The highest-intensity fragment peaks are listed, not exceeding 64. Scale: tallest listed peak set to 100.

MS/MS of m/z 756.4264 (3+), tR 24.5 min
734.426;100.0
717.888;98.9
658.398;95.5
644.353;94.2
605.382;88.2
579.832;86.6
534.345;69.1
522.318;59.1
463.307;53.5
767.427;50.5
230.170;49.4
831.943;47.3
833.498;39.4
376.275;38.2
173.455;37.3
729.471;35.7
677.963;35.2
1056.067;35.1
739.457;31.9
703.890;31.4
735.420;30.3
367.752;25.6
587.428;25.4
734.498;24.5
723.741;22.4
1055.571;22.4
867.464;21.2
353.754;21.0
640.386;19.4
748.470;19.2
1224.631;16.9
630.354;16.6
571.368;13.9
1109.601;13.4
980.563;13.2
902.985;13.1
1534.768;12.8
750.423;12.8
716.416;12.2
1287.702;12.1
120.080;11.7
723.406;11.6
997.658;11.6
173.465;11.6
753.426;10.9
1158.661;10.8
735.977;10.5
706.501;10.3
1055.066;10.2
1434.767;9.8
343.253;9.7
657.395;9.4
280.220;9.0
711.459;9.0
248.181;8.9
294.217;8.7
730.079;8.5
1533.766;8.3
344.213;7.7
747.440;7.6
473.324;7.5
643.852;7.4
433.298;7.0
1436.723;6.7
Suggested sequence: [+229.1629]-K[+229.1629]FPPDDEFVEAASK[+229.1629], confident, 99%
PTMs: a TMT 6/10/11-plex tag on the N-terminus, a TMT 6/10/11-plex tag on K1 and a TMT 6/10/11-plex tag on K14
Molecular formula: C96[13C]12H166N19[15N]3O30
Calculated monoisotopic mass: 2266.2454 Da
Protein: Fibrous sheath-interacting protein 2 (FSIP2, Q5CZC0)
Protein's organism: Homo sapiens
Order not fixed by the main ion series: P4-D5
Assignments: immonium F (120.080); tag ion (230.170); b1^2 (294.217); b2^2 (367.752); y1 (376.275); y2 (463.307); b5^2 (522.318); y3 (534.345); b6^2 (579.832); b1 (587.428); y4 (605.382); b7^2 (644.353); a2 (706.501); y5-H2O (716.416); b8^2 (717.888); y5 (734.426); b2 (734.498); prec-H2O^3 (750.423); b9^2 (767.427); b10^2 (831.943); y6 (833.498); b11^2 (867.464); b12^2 (902.985); y7 (980.563); y8 (1109.601); b6 (1158.661); y9 (1224.631); b7 (1287.702); b8 (1434.767); y11 (1436.723); y12 (1533.766); y12 M+1 (1534.768)

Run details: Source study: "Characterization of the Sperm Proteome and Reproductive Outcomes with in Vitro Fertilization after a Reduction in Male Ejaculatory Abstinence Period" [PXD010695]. Species: Homo sapiens. The sample: material: sperm from semen; clinical group: normal. Digestion protease: trypsin. MS2 spectra: HCD, acquired on Orbitrap Fusion.